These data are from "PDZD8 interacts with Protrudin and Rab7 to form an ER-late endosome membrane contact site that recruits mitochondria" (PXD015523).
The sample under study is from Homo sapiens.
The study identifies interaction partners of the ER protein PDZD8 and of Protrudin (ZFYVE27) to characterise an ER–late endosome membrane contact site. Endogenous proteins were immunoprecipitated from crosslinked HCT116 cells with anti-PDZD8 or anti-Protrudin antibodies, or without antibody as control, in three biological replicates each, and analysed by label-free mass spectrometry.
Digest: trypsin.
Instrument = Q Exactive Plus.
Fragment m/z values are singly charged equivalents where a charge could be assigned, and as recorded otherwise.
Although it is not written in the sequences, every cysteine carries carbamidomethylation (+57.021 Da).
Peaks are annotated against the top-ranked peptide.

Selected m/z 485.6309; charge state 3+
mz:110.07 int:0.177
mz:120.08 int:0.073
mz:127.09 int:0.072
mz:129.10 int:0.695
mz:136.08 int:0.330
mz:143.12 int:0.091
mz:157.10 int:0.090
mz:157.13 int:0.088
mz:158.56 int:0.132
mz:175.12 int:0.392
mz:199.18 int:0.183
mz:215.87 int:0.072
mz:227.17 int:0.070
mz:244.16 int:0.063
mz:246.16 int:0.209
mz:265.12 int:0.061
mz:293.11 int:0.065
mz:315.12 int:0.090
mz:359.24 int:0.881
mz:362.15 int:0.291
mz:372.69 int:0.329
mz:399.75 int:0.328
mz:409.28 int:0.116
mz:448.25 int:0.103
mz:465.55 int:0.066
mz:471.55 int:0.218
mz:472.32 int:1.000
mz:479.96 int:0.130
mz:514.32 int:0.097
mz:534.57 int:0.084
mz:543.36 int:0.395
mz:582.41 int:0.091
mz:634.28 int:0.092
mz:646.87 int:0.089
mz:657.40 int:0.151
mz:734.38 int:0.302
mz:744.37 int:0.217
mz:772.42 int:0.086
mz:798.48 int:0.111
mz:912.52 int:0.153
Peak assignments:
175.12,y1
199.18,internal-LI-CO
227.17,internal-LI
246.16,y2
359.24,y3
399.75,b7^2+
448.25,b8-NH3^2+
472.32,y4
479.96,precursor-NH3^3+
543.36,y5
582.41,b5
657.40,y6
772.42,y7
798.48,b7
912.52,b8
Leading candidate: KRIALTDNALIAR - high, 99%
Elemental formula: C63H115N21O18
Precursor error: -1.4 ppm
Share of listed intensity explained: 52%
Bonds covered: 8 of 12
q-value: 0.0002
Protein: Large ribosomal subunit protein uL30 (RPL7, P18124)
Protein positions: 165-177
Order not shown by the fragments: K1-L5